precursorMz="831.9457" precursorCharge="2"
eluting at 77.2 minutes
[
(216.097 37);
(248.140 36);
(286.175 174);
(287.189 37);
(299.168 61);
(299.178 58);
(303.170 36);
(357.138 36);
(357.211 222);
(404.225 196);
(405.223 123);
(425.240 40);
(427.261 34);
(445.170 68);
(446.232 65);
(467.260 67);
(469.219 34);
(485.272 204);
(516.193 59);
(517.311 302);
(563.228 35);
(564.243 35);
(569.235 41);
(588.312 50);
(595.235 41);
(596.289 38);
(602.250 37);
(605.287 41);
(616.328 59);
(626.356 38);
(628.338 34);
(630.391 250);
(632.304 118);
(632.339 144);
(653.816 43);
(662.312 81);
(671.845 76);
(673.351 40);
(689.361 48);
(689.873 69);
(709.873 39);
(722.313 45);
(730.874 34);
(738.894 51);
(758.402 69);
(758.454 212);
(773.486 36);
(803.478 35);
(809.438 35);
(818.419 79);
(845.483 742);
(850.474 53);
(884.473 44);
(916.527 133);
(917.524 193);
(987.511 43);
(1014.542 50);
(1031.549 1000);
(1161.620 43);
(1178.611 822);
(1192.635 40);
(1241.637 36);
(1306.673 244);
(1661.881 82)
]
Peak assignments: 404.225 [y3], 517.311 [y4], 630.391 [y5], 758.454 [y6], 845.483 [y7], 916.527 [y8], 1031.549 [y9], 1178.611 [y10], 1306.673 [y11], 689.361 [y12++], 738.894 [y13++], 286.175 [b3], 357.211 [b4], 485.272 [b5], 632.339 [b6], 467.260 [b5-H2O], 1241.637 [b12-H2O], 216.097 [internal SQ]
Peptide candidates:
1. SVVAQFN[Deamidated]ASQLITQR	confident
Chemical formula: C72H119N21O24; Calculated mass: 1661.8737 Da; Matched intensity: 66%; Bond coverage: 11 of 14; Source protein: Prohibitin-2 (phb2, O94550); Residues: 147-161; Observed mass: 1661.877 Da; Stretches of unproven order: S1-V2, T13-R15

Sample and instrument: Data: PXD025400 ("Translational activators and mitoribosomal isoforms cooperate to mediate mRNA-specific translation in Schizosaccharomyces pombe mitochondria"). Sample organism: Schizosaccharomyces pombe 927. The sample: material: mitochondria; extract: anti-cMyc immunoprecipitate. The enzyme used for digestion was trypsin. These spectra were measured on timsTOF Pro.